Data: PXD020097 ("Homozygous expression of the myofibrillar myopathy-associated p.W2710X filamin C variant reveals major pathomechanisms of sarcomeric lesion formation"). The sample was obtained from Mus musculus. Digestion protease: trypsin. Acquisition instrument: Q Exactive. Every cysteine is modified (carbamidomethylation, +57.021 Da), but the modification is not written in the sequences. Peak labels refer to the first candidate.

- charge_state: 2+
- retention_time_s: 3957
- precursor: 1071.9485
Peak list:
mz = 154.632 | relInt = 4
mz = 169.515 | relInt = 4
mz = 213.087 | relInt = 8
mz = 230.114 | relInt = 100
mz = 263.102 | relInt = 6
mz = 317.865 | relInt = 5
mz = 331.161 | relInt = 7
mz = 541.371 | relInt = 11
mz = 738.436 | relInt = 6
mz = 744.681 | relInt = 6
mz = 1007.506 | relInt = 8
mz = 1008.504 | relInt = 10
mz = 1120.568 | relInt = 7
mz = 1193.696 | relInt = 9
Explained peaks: 213.087: y2-NH3 | 230.114: y2 | 263.102: b2 | 331.161: y3
Match: FDSCSFDLEVHESTGTTPN
How sure: about even, 60%